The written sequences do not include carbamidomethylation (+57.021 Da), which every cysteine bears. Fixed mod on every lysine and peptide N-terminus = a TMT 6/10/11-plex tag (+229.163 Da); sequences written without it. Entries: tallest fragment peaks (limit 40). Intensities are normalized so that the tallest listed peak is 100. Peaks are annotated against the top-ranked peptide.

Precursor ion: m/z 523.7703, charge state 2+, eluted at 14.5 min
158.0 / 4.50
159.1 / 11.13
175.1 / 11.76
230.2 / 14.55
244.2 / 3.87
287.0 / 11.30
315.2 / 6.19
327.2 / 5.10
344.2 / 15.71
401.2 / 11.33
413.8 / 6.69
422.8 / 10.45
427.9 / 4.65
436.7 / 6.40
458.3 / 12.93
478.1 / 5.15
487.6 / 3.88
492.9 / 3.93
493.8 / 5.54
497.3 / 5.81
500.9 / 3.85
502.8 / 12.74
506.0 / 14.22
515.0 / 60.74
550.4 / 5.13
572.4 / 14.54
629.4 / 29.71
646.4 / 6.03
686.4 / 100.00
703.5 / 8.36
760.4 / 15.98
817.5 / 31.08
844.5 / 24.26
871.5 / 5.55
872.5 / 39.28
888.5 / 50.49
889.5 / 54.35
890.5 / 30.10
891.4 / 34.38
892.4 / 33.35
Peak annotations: y1 (175.1); y7 (646.4); y8 (703.5); y9 (760.4); b2 (344.2); b3 (401.2); b4 (458.3); b6 (572.4); b7 (629.4); b8 (686.4); b9 (872.5); y1-17 (158.0); b5-18 (497.3); a9 (844.5); prec-18^2 (515.0); imm(W) (159.1)
ID: GGGGGGGGWR (confident)
Theoretical neutral mass: 1045.5256 Da
Precursor mass error: +0.4 ppm
Share of listed intensity explained: 51%
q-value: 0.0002
Protein match: Transformer-2 protein homolog beta (TRA2B, P62995)
Protein's organism: Homo sapiens
Stretches of unproven order: none

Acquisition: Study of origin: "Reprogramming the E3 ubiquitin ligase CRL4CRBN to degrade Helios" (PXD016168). Sample source (organism): Homo sapiens. Sample conditions: run type: fraction series; strain: Jurkat; material: cells; health: T-cell acute lymphoblastic leukemia cell line; time: 4 hours; tmt channels: vehicle (DMSO) x3, ALV1 1 µM, ALV2 1 µM; fraction: 16. The digesting enzyme was trypsin. The mass spectrometer used was Orbitrap Fusion Lumos, with CID as the fragmentation method. Expect fragment mass errors of up to 0.5 m/z.